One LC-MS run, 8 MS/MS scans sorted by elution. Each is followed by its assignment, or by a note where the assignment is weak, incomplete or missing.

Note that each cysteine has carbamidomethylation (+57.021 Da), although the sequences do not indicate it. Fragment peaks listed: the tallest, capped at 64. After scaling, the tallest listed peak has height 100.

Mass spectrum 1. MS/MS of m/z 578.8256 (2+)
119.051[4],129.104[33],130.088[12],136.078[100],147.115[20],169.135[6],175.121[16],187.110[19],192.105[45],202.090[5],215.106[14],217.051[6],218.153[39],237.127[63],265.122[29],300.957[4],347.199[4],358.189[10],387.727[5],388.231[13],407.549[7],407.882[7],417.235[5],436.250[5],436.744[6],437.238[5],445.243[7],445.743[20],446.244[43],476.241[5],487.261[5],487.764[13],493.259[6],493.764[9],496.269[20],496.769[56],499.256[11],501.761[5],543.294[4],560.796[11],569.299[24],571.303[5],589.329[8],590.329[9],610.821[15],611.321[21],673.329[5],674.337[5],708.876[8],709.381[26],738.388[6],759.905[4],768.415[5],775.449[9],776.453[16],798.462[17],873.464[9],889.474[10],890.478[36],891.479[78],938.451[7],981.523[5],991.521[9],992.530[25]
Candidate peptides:
* GSGRPIAEVNR picked at isotope +1 - long shot
Observed mass: 1155.637 Da (M+1 peak)
Explained peaks: y7 (798.462), y1 (175.121), y3 (388.231), b4 (358.189), b8 (768.415), y5-NH3 (571.303), b10 (981.523), b5-H2O (437.238)

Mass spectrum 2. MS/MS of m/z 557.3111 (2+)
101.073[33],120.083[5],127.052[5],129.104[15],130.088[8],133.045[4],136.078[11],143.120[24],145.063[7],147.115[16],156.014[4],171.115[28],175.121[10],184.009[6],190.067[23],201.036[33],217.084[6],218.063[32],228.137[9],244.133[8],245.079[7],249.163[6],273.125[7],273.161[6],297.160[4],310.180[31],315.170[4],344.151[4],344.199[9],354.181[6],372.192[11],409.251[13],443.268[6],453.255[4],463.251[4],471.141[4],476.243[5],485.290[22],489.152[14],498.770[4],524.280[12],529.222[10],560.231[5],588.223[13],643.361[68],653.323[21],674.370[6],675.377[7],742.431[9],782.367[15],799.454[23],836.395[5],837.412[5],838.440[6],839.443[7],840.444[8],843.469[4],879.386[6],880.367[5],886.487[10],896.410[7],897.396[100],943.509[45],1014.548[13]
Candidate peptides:
* VAGSGVSAGGPVR - near certain
Precursor error: +12.4 ppm
Bonds covered: 8 of 12
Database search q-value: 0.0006
Observed mass: 1112.608 Da
Explained peaks: y7 (643.361), y11 (943.509), b2 (171.115), a2 (143.120), y9 (799.454), y5 (485.290), y12 (1014.548), b5 (372.192), y10 (886.487), y1 (175.121), y8 (742.431), a5 (344.199), b3 (228.137), SGV internal (244.133), AGSG internal (273.125), b5-H2O (354.181), b6-H2O (453.255), b4 (315.170), y12-H2O²⁺ (498.770), y11-H2O²⁺ (463.251), b4-H2O (297.160)

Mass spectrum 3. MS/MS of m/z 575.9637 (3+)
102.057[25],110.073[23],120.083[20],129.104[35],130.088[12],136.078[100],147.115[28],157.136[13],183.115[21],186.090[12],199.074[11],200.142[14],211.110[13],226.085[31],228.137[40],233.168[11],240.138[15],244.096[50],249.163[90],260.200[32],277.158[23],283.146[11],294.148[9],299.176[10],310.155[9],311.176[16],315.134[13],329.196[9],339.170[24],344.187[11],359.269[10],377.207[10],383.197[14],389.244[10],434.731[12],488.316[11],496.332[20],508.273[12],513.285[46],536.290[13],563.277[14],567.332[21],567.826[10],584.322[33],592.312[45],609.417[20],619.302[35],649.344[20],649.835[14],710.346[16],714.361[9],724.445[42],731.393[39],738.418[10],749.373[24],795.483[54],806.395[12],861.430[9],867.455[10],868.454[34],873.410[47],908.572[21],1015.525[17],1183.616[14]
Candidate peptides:
* INAENPAFHFAPSPGR picked at isotope +1 - near certain
Bonds covered: 10 of 15
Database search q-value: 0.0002
Observed mass: 1724.869 Da (M+1 peak)
Explained peaks: y5 (513.285), y11²⁺ (592.312), b2 (228.137), y7 (731.393), y8 (868.454), y6 (584.322), imm. E (102.057), y14²⁺ (749.373), PSPG internal (339.170), imm. H (110.073), imm. F (120.083), y9 (1015.525), a2 (200.142), y11 (1183.616), b2-NH3 (211.110), NAE internal (315.134), y15²⁺ (806.395), y8²⁺ (434.731), NPA internal (283.146), b3 (299.176), y3 (329.196), y7-NH3 (714.361)

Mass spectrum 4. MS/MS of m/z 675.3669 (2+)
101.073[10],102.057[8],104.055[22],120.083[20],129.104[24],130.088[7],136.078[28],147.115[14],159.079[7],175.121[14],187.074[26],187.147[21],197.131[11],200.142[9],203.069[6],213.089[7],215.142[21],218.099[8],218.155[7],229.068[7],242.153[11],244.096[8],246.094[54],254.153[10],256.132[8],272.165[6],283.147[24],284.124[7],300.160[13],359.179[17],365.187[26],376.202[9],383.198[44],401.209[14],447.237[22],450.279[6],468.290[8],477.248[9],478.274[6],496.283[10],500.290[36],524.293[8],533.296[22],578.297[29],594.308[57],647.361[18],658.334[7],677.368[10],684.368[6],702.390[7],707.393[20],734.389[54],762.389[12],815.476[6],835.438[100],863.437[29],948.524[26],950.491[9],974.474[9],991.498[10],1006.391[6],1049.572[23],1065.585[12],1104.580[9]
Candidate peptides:
* EGLTITGVTTSNR picked at isotope +1 - near certain
Bonds covered: 10 of 12
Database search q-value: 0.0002
Observed mass: 1348.719 Da (M+1 peak)
Explained peaks: y8 (835.438), y7 (734.389), b4-H2O (383.198), y5 (578.297), y9 (948.524), b2 (187.074), y10 (1049.572), y1 (175.121), b4 (401.209), b3 (300.160), y6 (677.368), b5-H2O (496.283), y3 (376.202), y4 (477.248), a1 (102.057), a2 (159.079), a3 (272.165)

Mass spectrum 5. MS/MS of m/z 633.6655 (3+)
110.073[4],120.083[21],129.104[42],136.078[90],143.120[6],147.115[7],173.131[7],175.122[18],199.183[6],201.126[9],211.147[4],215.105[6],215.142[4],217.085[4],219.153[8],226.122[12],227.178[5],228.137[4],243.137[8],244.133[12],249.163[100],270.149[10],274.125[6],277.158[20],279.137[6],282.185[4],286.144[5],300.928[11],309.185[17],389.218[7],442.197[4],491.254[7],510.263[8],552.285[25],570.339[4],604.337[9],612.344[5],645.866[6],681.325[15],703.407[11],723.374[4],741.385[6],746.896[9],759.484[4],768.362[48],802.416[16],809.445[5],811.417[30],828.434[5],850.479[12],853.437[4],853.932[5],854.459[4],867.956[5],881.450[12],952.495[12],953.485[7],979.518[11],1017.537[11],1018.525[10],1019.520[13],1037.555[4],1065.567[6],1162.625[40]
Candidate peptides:
* YIESDKPLAISEYVDR picked at isotope +1 - near certain
Bonds covered: 13 of 15
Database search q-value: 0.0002
Observed mass: 1897.975 Da (M+1 peak)
Explained peaks: a2 (249.163), imm. Y (136.078), y6 (768.362), y10 (1162.625), y14²⁺ (811.417), y4 (552.285), b2 (277.158), y1 (175.122), y14-H2O²⁺ (802.416), y5 (681.325), DK internal (244.133), y7 (881.450), y8 (952.495), b9 (1017.537), y13²⁺ (746.896), IS internal (201.126), IE internal (243.137), IS-CO internal (173.131), y3 (389.218), y9 (1065.567), y11²⁺ (645.866), VD internal (215.105), y15²⁺ (867.956), b15-NH3²⁺ (853.932), b15-H2O²⁺ (853.437), PLA internal (282.185), ES internal (217.085), IE-CO internal (215.142), PL internal (211.147)

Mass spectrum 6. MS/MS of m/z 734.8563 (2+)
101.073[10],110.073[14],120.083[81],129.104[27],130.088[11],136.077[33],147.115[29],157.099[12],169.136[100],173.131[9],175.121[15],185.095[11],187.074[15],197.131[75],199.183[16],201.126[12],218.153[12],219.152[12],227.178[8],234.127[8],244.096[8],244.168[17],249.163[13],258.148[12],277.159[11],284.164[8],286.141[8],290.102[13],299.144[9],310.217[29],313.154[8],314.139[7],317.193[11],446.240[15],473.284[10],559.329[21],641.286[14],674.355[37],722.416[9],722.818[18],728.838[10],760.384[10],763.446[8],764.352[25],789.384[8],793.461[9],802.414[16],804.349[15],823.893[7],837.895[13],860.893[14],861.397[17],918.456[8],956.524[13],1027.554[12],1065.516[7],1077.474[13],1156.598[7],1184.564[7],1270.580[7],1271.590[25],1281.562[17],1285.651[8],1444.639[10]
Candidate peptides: not identified
Observed mass: 1467.698 Da

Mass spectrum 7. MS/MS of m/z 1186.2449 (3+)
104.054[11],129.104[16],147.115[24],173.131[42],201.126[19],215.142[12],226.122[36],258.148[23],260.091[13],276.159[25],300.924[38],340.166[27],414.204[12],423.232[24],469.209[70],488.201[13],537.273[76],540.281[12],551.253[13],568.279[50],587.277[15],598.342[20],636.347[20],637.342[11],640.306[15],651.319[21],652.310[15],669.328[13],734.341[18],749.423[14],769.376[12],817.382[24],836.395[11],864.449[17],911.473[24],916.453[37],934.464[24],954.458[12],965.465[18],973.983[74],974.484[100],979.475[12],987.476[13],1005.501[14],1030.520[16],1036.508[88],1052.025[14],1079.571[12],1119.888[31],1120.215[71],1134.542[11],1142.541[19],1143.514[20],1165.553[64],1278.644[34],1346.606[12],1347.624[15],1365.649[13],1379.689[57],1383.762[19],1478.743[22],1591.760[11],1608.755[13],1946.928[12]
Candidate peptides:
* ASGIEEFTVAETEMLPQNEVTLEGDDLVNFEK picked at isotope +2 - near certain
Bonds covered: 20 of 31
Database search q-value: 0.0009
Observed mass: 3555.713 Da (M+2 peak)
Explained peaks: y17²⁺ isotope (974.484), y9 (1036.508), y4 (537.273), y17²⁺ (973.983), PQNE internal (469.209), y10 (1165.553), y12 (1379.689), PQNEV internal (568.279), TV-CO internal (173.131), b9-H2O (916.453), PQ internal (226.122), y11 (1278.644), PQN internal (340.166), y2 (276.159), b8-H2O (817.382), y3 (423.232), b9 (934.464), y1 (147.115), y2-H2O (258.148), y13 (1478.743), y5 (636.347), TV internal (201.126), b7 (734.341), y17-NH3²⁺ (965.465), y7 (864.449), y18²⁺ (1030.520), y1-H2O (129.104), b6 (587.277), y6 (749.423), b10 (1005.501), b10-H2O (987.476), PQNEVT internal (669.328), b15 (1608.755), y8 (979.475), TL internal (215.142), b13-H2O (1346.606), y17 (1946.928), b11 (1134.542), imm. M (104.054)

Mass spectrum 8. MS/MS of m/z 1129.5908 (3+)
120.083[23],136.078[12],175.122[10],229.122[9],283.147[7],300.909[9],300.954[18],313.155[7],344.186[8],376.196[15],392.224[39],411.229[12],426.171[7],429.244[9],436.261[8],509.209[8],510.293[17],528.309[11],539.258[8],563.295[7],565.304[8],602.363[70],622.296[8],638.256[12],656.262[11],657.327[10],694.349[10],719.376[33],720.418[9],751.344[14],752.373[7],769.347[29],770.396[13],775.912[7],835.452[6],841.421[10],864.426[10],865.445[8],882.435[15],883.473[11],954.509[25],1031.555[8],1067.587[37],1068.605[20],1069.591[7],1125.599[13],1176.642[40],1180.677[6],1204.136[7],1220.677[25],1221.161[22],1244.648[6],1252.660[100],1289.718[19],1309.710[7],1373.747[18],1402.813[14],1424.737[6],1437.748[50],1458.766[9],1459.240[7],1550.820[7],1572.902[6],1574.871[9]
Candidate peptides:
* IDFYTELPPQIEEFIIPGGTPVASQLHM[Oxidation]AR picked at isotope +1 - very likely
Bonds covered: 11 of 29
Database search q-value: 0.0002
Observed mass: 3385.751 Da (M+1 peak)
Explained peaks: y23²⁺ (1252.660), y14 (1437.748), y14²⁺ (719.376), b6 (769.347), imm. F (120.083), y25²⁺ (1373.747), b7 (882.435), b3 (376.196), b6-H2O (751.344), y10 (1125.599), imm. Y (136.078), PPQIEE internal (694.349), y7-NH3 (841.421), y1 (175.122), b7-H2O (864.426), b2 (229.122), b5-H2O (622.296), b4 (539.258), TEL internal (344.186), PPQIE internal (565.304), LPPQ internal (436.261), y10²⁺ (563.295), y15 (1550.820), y22²⁺ (1204.136), DFY internal (426.171), y15²⁺ (775.912), PGGT internal (313.155)

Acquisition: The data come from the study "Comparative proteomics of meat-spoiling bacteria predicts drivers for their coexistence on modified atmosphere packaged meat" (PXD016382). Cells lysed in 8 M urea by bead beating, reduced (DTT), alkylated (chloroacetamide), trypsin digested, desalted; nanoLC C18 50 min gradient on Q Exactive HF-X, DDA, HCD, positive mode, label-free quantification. The sample: material: bacterial cells; medium: meat simulation medium; time: exponential growth phase. The peptides result from digestion with trypsin. Spectra from Q Exactive HF-X, fragmentation method HCD.